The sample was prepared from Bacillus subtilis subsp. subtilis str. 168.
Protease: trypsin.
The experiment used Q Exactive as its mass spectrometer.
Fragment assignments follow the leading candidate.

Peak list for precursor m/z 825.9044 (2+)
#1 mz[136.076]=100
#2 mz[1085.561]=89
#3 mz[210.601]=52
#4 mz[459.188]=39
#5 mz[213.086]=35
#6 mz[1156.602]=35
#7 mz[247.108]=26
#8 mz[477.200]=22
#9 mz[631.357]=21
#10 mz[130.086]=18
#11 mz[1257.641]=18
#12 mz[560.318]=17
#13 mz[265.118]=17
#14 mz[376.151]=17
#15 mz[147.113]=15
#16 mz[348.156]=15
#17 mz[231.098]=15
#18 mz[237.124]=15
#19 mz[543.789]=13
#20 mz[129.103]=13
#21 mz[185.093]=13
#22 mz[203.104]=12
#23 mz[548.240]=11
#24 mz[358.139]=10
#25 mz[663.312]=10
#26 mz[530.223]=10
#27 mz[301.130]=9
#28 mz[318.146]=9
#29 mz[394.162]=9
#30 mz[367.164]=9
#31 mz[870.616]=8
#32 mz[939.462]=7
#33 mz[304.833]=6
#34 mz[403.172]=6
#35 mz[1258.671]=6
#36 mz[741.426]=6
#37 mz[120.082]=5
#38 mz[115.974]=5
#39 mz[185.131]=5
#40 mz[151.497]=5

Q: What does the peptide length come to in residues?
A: 14 residues.

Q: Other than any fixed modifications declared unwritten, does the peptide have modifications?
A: No, nothing to report.

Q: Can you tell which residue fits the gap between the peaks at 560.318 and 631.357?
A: The spacing of 71.039 matches alanine (A), whose residue mass is 71.037.

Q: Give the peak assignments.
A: 147.11 [y(1) +K]; 560.32 [y(4) +HYI]; 631.36 [y(5) +A]; 1085.56 [y(9)]; 1156.60 [y(10) +A]; 1257.64 [y(11) +T]; 231.10 [b(2) +ET]; 394.16 [b(3) +Y]; 129.10 [y(1)-H2O]; 130.09 [y(1)-NH3]; 213.09 [b(2)-H2O]; 376.15 [b(3)-H2O]; 477.20 [b(4)-H2O]; 548.24 [b(5)-H2O]; 203.10 [a(2)]; 237.12 [internal-TY-CO]; 247.11 [internal-TY-H2O]; 265.12 [internal-TY]; 301.13 [internal-HY]; 663.31 [internal-PDEIAH]; 136.08 [immonium Y]

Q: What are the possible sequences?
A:
  ETYTAPDEIAHYIK: secure, 99%

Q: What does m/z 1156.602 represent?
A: The peak at m/z 1156.602 belongs to y(10), i.e. the last 10 residues (APDEIAHYIK), charge 1+.